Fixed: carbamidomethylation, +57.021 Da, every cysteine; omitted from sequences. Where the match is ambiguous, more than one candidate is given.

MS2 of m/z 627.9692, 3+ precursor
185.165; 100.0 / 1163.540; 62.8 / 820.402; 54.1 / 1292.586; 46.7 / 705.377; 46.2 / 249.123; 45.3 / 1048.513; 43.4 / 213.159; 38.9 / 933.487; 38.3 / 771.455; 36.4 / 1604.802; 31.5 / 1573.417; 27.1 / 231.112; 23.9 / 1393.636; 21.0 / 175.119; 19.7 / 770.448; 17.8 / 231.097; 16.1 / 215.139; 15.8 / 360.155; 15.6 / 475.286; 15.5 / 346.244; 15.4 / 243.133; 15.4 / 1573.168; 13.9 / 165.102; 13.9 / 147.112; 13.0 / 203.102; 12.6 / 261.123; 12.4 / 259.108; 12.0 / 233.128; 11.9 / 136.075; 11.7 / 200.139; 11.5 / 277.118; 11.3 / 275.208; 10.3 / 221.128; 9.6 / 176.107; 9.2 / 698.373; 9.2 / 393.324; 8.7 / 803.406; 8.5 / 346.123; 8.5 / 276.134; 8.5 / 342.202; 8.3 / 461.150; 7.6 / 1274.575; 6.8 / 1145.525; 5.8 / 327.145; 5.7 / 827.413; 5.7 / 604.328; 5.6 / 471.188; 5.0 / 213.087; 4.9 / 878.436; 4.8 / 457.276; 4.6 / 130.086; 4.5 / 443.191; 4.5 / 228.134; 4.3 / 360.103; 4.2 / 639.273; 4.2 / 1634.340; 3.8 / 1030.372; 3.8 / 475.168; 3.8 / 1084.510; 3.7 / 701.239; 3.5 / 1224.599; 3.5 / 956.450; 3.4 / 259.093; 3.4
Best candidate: VLEFTEDDLDTEEAKK 0.99
Calculated monoisotopic mass: 1880.8891 Da
Intensity explained: 71%
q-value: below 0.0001
Species: Schistosoma mansoni
Order taken from the database: V1-L2
What each peak is: 147.112 (y1); 275.208 (y2); 346.244 (y3); 475.286 (y4); 604.328 (y5); 705.377 (y6); 820.402 (y7); 933.487 (y8); 1048.513 (y9); 1163.540 (y10); 1292.586 (y11); 1393.636 (y12); 213.159 (b2); 342.202 (b3); 130.086 (y1-NH3); 457.276 (y4-H2O); 1145.525 (y10-H2O); 1274.575 (y11-H2O); 185.165 (a2); 200.139 (internal AK); 203.102 (internal TE-CO); 213.087 (internal TE-H2O); 215.139 (internal LE-CO); 221.128 (internal FT-CO); 231.097 (internal TE); 231.112 (internal FT-H2O); 243.133 (internal LE); 249.123 (internal FT); 259.093 (internal EE); 259.108 (internal EF-H2O); 277.118 (internal EF); 346.123 (internal TED); 360.103 (internal EDD); 461.150 (internal TEDD); 475.168 (internal DTEE)

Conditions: Organism of origin: Schistosoma mansoni. Recorded for this sample: material: esophageal fragment of adult worm; time: adult, 45 days after mouse infection. Digestion protease: trypsin. Instrument of acquisition: Q Exactive HF.